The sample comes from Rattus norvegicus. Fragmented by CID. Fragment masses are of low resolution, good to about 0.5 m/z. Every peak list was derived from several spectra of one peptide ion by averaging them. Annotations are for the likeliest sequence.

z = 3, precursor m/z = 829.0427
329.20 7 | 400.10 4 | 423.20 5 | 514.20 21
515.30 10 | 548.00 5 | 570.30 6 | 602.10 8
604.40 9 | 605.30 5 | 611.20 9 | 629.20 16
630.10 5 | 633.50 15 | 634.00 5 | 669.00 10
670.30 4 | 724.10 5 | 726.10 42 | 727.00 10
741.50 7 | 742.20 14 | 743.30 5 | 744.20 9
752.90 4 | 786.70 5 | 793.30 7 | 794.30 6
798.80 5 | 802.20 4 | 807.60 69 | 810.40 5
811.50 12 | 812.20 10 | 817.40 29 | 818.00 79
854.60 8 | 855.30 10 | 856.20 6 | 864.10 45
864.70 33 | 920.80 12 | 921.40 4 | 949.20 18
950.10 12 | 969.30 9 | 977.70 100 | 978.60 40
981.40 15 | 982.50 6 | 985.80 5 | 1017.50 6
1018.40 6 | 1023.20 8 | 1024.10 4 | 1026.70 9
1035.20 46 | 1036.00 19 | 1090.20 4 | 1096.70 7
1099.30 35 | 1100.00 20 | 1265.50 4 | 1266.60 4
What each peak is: 423.20 y3, 570.30 y4, 981.40 y7, 548.00 y8^2, 1265.50 y10, 633.50 y10^2, 669.00 y11^2, 726.10 y12^2, 807.60 y13^2, 864.10 y14^2, 920.80 y15^2, 949.20 y16^2, 977.70 y17^2, 1035.20 y18^2, 1099.30 y20^2, 611.20 b12^2, 752.90 b15^2, 400.10 b4-17, 514.20 b5-18, 629.20 b7-17, 742.20 b8-17, 1017.50 b10-18, 1018.40 b10-17, 630.10 b7-17 isotope, 743.30 b8-17 isotope, 982.50 y7 isotope
Sequences that fit:
1. QC[Carbamidomethyl]GADGGLLYNAGNIC[Carbamidomethyl]NHFFTR (prob. 99%)
PTMs: carbamidomethylation on C2 and carbamidomethylation on C16; Chemical formula: C106H157N33O33S2; Calculated monoisotopic mass: 2484.1063 Da; Intensity explained: 54%; Bonds covered: 14 of 21